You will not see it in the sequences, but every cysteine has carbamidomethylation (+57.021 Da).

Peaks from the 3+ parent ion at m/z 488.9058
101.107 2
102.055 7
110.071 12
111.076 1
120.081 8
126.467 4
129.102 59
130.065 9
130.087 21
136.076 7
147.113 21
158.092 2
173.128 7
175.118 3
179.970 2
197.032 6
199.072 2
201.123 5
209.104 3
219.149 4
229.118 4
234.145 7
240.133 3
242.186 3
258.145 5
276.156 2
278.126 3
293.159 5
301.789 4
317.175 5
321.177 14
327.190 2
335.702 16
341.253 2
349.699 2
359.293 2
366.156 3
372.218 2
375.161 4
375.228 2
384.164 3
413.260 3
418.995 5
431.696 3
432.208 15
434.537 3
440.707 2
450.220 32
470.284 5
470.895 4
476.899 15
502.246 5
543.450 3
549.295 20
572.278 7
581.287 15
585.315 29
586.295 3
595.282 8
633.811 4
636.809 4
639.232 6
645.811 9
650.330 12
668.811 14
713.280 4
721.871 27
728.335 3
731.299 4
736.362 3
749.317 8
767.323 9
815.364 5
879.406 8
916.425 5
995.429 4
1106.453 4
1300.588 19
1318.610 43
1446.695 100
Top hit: LKVEDDDTVESSK
P(correct): 99%
Mods: none; Calculated mass: 1463.6991 Da; Precursor error: -2.4 ppm; Bond coverage: 10 of 12; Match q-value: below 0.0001; Source protein: Uncharacterized protein (SMACR_00510, A0A8S8ZX92); Residues: 62-74; Species: Sordaria macrospora; Neutral mass: 1463.696 Da
Peak annotations:
immonium K: 101.107
immonium E: 102.055
y(1)-H2O: 129.102
y(1)-NH3: 130.087
y(1): 147.113
y(2): 234.145
b(2): 242.186
y(3): 321.177
b(3): 341.253
y(8)-H2O²⁺: 431.696
y(4)-H2O: 432.208
y(8)²⁺: 440.707
y(4): 450.220
y(5): 549.295
b(5): 585.315
y(6): 650.330
b(7): 815.364
b(8): 916.425
y(9): 995.429
y(10)-H2O: 1106.453
b(12)-H2O: 1300.588
b(12): 1318.610

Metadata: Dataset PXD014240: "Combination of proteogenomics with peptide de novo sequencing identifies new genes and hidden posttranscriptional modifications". The sample originates from Sordaria macrospora. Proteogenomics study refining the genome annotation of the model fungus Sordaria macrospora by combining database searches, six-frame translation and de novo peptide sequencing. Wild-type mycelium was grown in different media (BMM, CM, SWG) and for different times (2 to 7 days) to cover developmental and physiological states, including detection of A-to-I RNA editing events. Experimental condition: strain: R19027 (wild type); genotype: wild type; genome: PRJNA391581; material: mycelium; time: 7 days; medium: BMM liquid medium; method: trypsin digestion, pH 8. Digest: trypsin.